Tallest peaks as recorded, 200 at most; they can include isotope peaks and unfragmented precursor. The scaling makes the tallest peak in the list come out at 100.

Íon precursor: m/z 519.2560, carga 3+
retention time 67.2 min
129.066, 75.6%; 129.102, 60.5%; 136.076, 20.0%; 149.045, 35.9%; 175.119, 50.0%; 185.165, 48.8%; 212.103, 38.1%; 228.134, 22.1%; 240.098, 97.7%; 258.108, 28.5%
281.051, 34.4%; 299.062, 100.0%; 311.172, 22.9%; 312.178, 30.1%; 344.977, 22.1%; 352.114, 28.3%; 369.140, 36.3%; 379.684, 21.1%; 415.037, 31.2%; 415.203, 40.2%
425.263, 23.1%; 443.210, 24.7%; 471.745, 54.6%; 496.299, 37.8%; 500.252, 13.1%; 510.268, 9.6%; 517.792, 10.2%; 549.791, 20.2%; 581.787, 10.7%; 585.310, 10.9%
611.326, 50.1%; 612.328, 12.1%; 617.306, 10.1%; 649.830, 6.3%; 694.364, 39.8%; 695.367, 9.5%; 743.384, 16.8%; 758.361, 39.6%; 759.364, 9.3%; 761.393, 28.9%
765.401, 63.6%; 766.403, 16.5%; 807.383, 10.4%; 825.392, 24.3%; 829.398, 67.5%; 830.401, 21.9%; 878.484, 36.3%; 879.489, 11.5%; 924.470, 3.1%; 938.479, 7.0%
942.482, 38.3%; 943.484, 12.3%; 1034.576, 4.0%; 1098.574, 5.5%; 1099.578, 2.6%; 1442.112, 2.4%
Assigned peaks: 175.119: y1 +R | 312.178: y2 +H | 425.263: y3 +L | 496.299: y4 +A | 611.326: y5 +D | 758.361: y6 +M[+15.9949] | 379.684: y6²⁺ | 829.398: y7 +A | 415.203: y7²⁺ | 942.482: y8 +L | 471.745: y8²⁺ | 1098.574: y10 +GV | 549.791: y10²⁺ | 585.310: y11²⁺ +A | 649.830: y12²⁺ +E | 258.108: b2 +EQ | 694.364: y6-CH4SO | 765.401: y7-CH4SO | 878.484: y8-CH4SO | 924.470: y8-H2O | 1034.576: y10-CH4SO | 517.792: y10-CH4SO²⁺ | 240.098: b2-H2O | 369.140: b3-H2O | 129.066: internal-AG | 228.134: internal-AGV | 612.328: y5 13C | 695.367: y6-CH4SO 13C | 759.364: y6 13C | 766.403: y7-CH4SO 13C | 830.401: y7 13C | 879.489: y8-CH4SO 13C | 943.484: y8 13C | 1099.578: y10 13C
Potential peptides:
#1 EQEAGVLAM[+15.9949]DALHR (secure, 99%)
PTMs: oxidation on M9; Molecular formula: C64H106N20O23S; Intensity explained: 63%; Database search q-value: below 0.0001; Protein: TATA-binding protein-associated factor 172 (BTAF1, O14981); Residues: 1481-1494; Neutral mass: 1554.746 Da; Order not fixed by the main ion series: E1-Q2, G5-V6

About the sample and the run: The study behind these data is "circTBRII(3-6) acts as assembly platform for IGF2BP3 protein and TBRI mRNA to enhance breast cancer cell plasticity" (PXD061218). The sample analysed here came from Homo sapiens. Experimental condition: strain: MDA-MB-231; material: cell lysate; extract: RNA pull-down with biotinylated antisense probe, on-bead tryptic digest. Protease used: trypsin. Mass spectrometer: Orbitrap Exploris 480. Fragmentation method: HCD.